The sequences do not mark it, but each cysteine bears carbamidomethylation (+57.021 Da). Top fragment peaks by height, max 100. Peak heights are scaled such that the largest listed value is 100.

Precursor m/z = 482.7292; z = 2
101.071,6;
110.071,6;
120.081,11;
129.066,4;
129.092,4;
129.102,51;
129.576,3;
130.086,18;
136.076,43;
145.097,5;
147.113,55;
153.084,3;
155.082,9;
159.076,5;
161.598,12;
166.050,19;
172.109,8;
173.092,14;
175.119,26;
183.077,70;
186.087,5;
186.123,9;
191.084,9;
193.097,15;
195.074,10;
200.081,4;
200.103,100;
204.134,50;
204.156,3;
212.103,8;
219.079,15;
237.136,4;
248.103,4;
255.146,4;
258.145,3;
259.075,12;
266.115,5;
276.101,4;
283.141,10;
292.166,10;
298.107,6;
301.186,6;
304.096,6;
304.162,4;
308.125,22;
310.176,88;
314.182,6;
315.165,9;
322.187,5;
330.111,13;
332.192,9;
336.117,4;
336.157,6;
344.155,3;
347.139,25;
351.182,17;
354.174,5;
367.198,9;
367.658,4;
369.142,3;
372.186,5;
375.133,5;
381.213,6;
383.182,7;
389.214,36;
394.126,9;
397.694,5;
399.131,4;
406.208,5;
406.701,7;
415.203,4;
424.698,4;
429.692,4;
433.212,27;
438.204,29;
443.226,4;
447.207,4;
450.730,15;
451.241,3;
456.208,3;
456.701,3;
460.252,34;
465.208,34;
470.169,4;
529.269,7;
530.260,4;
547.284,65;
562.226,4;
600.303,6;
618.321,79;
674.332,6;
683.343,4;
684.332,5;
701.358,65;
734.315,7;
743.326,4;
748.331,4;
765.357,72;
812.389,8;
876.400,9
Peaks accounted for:
147.113	y1 +K
204.134	y2 +G
332.192	y3 +Q
389.214	y4 +G
460.252	y5 +A
547.284	y6 +S
618.321	y7 +A
765.357	y8 +M[+15.9949]
383.182	y8²⁺
447.207	y9²⁺ +Q
200.103	b2 +AQ
347.139	b3 +M[+15.9949]
129.102	y1-H2O
130.086	y1-NH3
186.123	y2-H2O
314.182	y3-H2O
315.165	y3-NH3
372.186	y4-NH3
443.226	y5-NH3
529.269	y6-H2O
530.260	y6-NH3
701.358	y8-CH4SO
748.331	y8-NH3
351.182	y8-CH4SO²⁺
438.204	y9-H2O²⁺
183.077	b2-NH3
283.141	b3-CH4SO
330.111	b3-NH3
354.174	b4-CH4SO
172.109	a2
450.730	precursor-CH4SO²⁺
129.066	int(AG)
159.076	int(AS)
186.087	int(GQ)
191.084	int(M[+15.9949]A-CO)
219.079	int(M[+15.9949]A)
276.101	int(QM[+15.9949])
344.155	int(SAGQ)
101.071	imm Q
Putative peptide: AQM[+15.9949]ASAGQGK
Assignment confidence: confident, 99%
Modifications: oxidation on M3
Formula: C37H65N13O15S
Bonds covered: 9 of 9
Source protein: Myosin-14 (MYH14, Q7Z406)
Residues: 1648-1657
Residues whose order the peaks leave open: none

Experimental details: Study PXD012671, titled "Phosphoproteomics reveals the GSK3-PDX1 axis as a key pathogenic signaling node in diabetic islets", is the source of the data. Species in the dataset: Homo sapiens and Mus musculus. The peptides come from proteins digested with trypsin. MS2 spectra: HCD, acquired on Q Exactive.